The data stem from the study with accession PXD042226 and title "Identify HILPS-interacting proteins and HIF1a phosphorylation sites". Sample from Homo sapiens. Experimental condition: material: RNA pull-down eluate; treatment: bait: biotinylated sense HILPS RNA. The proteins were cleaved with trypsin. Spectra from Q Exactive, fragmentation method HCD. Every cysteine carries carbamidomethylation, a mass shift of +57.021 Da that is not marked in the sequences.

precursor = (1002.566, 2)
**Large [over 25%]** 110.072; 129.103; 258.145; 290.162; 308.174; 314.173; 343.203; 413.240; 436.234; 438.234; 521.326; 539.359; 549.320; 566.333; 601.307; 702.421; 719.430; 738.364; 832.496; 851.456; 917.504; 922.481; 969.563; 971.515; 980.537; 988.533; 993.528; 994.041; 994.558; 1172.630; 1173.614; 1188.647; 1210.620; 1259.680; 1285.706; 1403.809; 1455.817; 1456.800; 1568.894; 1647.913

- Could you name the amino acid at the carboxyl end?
  That is lysine (K).

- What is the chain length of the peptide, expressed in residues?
  Residue count: 17.

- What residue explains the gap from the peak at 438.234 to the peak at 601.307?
  Delta = 163.073; match: tyrosine (Y) (residue mass 163.063).

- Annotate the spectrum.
    438.23 y3 +YQK
  601.31 y4 +Y
  738.36 y5 +H
  851.46 y6 +I
  922.48 y7 +A
  1172.63 y9 +HL
  1285.71 y10 +I
  1455.82 y12 +GL
  1568.89 y13 +L
  917.50 y15++ +HQ
  308.17 b3 +GLH
  436.23 b4 +Q
  549.32 b5 +L
  719.43 b7 +GL
  832.50 b8 +I
  969.56 b9 +H
  1403.81 b13
  702.42 b13++
  129.10 y1-H2O
  258.15 y2-NH3
  290.16 b3-H2O
  994.04 parent-NH3++
  110.07 immonium H

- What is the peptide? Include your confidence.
  GLHQLGLIHLAIHYYQK - 99%